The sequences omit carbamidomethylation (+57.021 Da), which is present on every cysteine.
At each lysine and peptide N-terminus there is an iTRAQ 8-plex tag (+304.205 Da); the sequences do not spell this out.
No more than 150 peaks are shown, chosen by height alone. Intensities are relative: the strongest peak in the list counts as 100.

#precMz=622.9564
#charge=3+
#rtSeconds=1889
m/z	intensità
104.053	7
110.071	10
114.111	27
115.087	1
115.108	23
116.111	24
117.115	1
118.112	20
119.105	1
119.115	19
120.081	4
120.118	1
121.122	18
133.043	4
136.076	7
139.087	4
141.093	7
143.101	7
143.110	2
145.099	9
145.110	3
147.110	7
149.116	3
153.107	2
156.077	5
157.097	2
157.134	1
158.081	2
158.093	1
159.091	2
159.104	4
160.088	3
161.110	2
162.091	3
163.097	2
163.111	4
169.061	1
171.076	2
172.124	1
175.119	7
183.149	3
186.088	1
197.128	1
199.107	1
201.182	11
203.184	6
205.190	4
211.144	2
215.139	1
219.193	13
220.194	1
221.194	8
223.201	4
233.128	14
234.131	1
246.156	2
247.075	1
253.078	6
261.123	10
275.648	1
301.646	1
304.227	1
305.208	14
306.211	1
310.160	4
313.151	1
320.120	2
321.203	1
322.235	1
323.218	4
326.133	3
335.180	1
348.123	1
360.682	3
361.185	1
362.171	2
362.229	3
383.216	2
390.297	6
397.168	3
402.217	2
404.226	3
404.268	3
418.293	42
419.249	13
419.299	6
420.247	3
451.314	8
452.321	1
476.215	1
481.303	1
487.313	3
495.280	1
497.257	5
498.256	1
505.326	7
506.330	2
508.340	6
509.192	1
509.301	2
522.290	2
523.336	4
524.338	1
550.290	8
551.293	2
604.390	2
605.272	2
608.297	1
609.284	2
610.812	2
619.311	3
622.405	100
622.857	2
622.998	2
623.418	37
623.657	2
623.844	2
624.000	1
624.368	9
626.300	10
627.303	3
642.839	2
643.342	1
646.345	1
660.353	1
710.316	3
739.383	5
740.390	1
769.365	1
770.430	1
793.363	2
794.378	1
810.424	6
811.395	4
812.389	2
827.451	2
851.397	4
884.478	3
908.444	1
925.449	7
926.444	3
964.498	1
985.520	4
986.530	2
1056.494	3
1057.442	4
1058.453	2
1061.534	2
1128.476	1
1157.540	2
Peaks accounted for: 104.05 = Imm-M | 110.07 = Imm-H | 114.11 = tag reporter | 115.11 = tag reporter | 116.11 = tag reporter | 117.12 = tag reporter | 118.11 = tag reporter | 119.11 = tag reporter | 119.12 = tag reporter | 120.12 = tag reporter | 121.12 = tag reporter | 133.04 = Imm-C(cam) | 158.09 = y1-NH3 | 175.12 = y1 | 246.16 = y2 | 348.12 = internal TMD | 383.22 = y3 | 419.25 = b1 | 497.26 = y4 | 498.26 = y4 isotope | 550.29 = b2 | 551.29 = b2 isotope | 608.30 = y5-H2O | 609.28 = y5-NH3 | 626.30 = y5 | 627.30 = y5 isotope | 710.32 = b3 | 739.38 = y6 | 740.39 = y6 isotope | 793.36 = b4-H2O | 810.42 = y7 | 925.45 = y8 | 1056.49 = y9 | 1057.44 = b6 | 1058.45 = b6 isotope | 1128.48 = b7 | 1157.54 = y10
Best match: NMCTMDAIENHAR
Confidence: 99%
Mods: only the fixed ones
Molecular formula: C67[13C]7H123N24[15N]O25S3
Calculated mass: 1865.8489 Da
Error: -0.8 ppm
Matched intensity: 32%
Cleavages seen: 12 of 12
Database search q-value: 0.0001
Precursor neutral mass: 1865.847 Da
Cleavage: one end was not made by the enzyme

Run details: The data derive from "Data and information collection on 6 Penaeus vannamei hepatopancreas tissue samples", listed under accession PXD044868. Taxon: Penaeus vannamei. Sample details: material: hepatopancreas; treatment: white spot syndrome virus infection; time: 12 h post infection. Enzyme used for proteolysis: trypsin. Source instrument: Q Exactive HF.